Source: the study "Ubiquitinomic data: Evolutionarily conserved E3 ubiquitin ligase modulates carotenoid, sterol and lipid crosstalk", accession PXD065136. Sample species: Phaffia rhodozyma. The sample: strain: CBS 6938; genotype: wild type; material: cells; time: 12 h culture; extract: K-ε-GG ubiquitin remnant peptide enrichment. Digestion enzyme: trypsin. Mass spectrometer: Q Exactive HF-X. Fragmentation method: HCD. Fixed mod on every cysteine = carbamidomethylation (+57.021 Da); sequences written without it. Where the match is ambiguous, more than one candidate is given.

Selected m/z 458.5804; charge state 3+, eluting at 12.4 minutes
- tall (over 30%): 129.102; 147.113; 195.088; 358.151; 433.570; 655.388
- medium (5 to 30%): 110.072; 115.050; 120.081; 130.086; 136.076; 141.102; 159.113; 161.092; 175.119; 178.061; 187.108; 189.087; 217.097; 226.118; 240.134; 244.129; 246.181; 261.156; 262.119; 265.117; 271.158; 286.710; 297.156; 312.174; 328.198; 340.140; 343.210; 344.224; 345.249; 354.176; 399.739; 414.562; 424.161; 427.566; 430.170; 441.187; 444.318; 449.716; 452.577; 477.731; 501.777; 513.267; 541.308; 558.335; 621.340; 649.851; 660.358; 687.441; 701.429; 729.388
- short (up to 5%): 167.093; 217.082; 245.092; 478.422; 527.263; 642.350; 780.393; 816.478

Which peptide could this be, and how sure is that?
EK[+114.0429]GEEDKVVVK, 0.99

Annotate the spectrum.
129.102: y1-18; 147.113: y1; 130.086: y1-17; 501.777: y9(2+); 444.318: y4; 246.181: y2; 344.224: y6(2+); 345.249: y3; 354.176: b2-18; 286.710: y5(2+); 452.577: precursor-18(3+); 399.739: y7-18(2+); 687.441: y6; 816.478: y7

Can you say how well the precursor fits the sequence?
The calculated m/z is 458.5805, so the error is -0.3 ppm.

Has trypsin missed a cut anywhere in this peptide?
The count is 1, after K7.

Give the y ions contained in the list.
y1, y2, y3, y4, y5, y6, y7 and y9.

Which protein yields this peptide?
Uncharacterized conserved protein (A0A0F7SM87), residues 217 to 227.